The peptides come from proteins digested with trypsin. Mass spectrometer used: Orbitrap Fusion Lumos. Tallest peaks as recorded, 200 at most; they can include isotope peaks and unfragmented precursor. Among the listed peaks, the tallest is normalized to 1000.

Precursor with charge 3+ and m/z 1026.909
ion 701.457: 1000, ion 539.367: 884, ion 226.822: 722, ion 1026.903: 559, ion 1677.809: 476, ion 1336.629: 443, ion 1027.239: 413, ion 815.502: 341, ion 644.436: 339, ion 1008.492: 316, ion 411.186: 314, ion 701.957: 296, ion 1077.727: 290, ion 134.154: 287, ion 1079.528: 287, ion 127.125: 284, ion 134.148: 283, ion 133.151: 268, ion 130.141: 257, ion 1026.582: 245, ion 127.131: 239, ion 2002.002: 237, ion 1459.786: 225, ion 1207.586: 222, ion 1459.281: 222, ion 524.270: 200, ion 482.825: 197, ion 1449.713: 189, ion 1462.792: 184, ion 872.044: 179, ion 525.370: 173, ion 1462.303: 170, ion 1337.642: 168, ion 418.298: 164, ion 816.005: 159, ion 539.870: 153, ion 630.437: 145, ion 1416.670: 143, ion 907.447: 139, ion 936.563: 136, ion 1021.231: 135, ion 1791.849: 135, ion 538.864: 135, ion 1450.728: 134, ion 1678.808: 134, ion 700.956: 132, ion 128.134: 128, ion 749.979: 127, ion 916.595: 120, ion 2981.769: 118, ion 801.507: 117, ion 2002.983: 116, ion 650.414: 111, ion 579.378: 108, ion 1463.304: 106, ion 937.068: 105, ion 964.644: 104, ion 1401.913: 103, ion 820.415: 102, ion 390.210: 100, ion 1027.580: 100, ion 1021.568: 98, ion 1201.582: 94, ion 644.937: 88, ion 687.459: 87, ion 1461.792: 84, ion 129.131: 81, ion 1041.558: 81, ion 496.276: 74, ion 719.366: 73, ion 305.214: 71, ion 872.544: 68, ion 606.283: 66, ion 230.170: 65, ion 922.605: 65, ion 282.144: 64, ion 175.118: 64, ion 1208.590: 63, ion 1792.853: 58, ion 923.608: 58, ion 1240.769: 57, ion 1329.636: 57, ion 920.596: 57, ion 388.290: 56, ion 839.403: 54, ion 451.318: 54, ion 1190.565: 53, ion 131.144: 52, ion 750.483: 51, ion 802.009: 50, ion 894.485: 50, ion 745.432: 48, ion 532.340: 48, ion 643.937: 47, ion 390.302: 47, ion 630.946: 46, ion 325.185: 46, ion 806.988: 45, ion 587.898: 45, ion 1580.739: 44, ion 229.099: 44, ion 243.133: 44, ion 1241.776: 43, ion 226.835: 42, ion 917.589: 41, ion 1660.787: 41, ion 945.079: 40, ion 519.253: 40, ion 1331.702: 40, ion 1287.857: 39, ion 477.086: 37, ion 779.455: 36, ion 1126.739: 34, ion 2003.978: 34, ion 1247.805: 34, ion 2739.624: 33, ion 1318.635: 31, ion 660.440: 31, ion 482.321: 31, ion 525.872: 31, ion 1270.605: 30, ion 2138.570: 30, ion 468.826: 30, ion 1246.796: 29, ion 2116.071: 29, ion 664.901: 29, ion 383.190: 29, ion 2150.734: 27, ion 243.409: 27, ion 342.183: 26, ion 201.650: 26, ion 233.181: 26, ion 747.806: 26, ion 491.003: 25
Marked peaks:
y_1 175.12
y_3 390.21
y_4 519.25
y_5 606.28
y_6 719.37
y_7 820.42
y_8 907.45
y_9 1008.49
y_10 1079.53
y_11 1207.59
y_12 1336.63
y_13 1449.71
y_15 1677.81
y_15++ 839.40
y_16 1791.85
y_18 2002.00
b_1 418.30
b_2 532.34
b_3 964.64
b_3++ 482.83
b_4 1077.73
b_4++ 539.37
b_5++ 587.90
b_6 1287.86
b_6++ 644.44
b_7 1401.91
b_7++ 701.46
b_8++ 749.98
b_9++ 815.50
b_10++ 872.04
b_11++ 936.56
y_11-NH3 1190.57
y_15-NH3 1660.79
b_5-NH3++ 579.38
b_9-NH3++ 806.99
a_1 390.30
precursor-NH3+++ 1021.23
precursor+++ 1026.90
PM internal 229.10
IE internal 243.13
PLN internal 325.19
PMI internal 342.18
NK(+304.21)L internal 660.44
whole tag 305.21
tag reporter 127.13
tag reporter 127.13
tag reporter 128.13
tag reporter 129.13
tag reporter 130.14
tag reporter 131.14
tag reporter 133.15
tag reporter 134.15
tag reporter 134.15
b_4++ isotope 539.87
b_6++ isotope 644.94
b_7++ isotope 701.96
b_8++ isotope 750.48
b_9++ isotope 816.01
b_10++ isotope 872.54
b_11++ isotope 937.07
precursor-NH3+++ isotope 1021.57
precursor+++ isotope 1027.24
precursor+++ 2nd isotope 1027.58
y_11 isotope 1208.59
y_12 isotope 1337.64
y_13 isotope 1450.73
y_15 isotope 1678.81
y_16 isotope 1792.85
Top hit: (+304.21)-INK(+304.21)LPLNPMIEQATSTLSESQR
How sure: high
Close rivals: none
Molecular formula: C121[13C]14H230N32[15N]4O42S
Share of listed intensity explained: 68%
Cleavages seen: 20 of 21
Observed mass: 3077.705 Da
Residues the ladder does not order: S20-Q21